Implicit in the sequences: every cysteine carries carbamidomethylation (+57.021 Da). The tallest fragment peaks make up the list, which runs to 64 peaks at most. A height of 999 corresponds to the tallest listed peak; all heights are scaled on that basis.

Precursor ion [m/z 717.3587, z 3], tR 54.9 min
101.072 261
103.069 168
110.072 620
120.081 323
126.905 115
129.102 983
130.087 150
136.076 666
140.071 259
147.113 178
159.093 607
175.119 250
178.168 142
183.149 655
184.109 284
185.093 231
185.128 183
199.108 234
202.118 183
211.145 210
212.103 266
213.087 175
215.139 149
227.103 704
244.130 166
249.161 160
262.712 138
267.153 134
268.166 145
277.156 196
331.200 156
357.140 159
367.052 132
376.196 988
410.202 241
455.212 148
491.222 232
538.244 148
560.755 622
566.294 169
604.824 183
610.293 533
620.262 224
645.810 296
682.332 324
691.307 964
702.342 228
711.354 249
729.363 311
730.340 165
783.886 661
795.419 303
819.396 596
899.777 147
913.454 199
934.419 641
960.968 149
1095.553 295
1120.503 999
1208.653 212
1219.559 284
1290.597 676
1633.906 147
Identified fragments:
175.119	y1 +R
376.196	y4 +SGG
491.222	y5 +D
620.262	y6 +E
691.307	y7 +A
819.396	y8 +K
410.202	y8²⁺
934.419	y9 +D
1120.503	y10 +W
560.755	y10²⁺
1219.559	y11 +V
610.293	y11²⁺
1290.597	y12 +A
645.810	y12²⁺
702.342	y13²⁺ +L
783.886	y14²⁺ +Y
960.968	y18²⁺
212.103	b2-H2O
213.087	b2-NH3
357.140	b4-NH3
566.294	b6-H2O
729.363	b7-H2O
730.340	b7-NH3
101.072	a1
202.118	a2
711.354	parent-H2O³⁺
183.149	internal PL-CO
185.128	internal LA
211.145	internal PL
244.130	internal DK
249.161	internal LY-CO
268.166	internal GPL
277.156	internal LY
136.076	Imm-Y
159.093	Imm-W
Best candidate: QTSGPLYLAVWDKAEDSGGR
Certainty: 99%
Modified residues: none
Calculated monoisotopic mass: 2149.0440 Da
Share of listed intensity explained: 65%
Cleavages seen: 13 of 19
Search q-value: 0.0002
Source protein: Renalase (RNLS, Q5VYX0)
Location: 23-42
Protein's organism: Homo sapiens
Order not shown by the fragments: Q1-T2, S3-L6, S17-G19

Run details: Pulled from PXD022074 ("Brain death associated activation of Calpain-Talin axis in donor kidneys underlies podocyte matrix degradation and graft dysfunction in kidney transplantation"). Species sampled: Homo sapiens. The sample: run type: fraction series; material: kidney cortex biopsy, pooled; fraction: gel slice 16. Cleaved with trypsin. Instrument used: Q Exactive HF.